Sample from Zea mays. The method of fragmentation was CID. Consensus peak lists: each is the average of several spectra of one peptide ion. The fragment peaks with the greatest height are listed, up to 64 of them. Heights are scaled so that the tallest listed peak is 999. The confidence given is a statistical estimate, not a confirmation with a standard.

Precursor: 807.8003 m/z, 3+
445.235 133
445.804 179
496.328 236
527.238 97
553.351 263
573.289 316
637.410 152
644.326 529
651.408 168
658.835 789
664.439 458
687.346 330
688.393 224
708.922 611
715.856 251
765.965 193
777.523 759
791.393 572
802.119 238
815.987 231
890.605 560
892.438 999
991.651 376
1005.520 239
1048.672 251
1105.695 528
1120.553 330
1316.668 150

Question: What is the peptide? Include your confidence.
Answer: RPVVLVLLTGGPVDITFAQSNPK
Certainty: 99%

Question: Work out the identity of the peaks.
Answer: 445.235 y4+, 573.289 y5+, 644.326 y6+, 791.393 y7+, 892.438 y8+, 1005.520 y9+, 1120.553 y10+, 1316.668 y12+, 658.835 y12++, 687.346 y13++, 715.856 y14++, 664.439 b6+, 777.523 b7+, 890.605 b8+, 445.804 b8++, 991.651 b9+, 496.328 b9++, 1048.672 b10+, 1105.695 b11+, 553.351 b11++, 651.408 b13++, 708.922 b14++, 815.987 b16++, 802.119 precursor-NH3+++

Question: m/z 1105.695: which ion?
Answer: At m/z 1105.695: b11+, corresponding to the first 11 residues (RPVVLVLLTGG), charge 1+.

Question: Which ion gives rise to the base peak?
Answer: That's y8+ at m/z 892.438, in other words the last 8 residues (TFAQSNPK), charge 1+.

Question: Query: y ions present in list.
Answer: y4, y5, y6, y7, y8, y9, y10, y12, y13 and y14.

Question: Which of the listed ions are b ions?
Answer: b6, b7, b8, b9, b10, b11, b13, b14 and b16.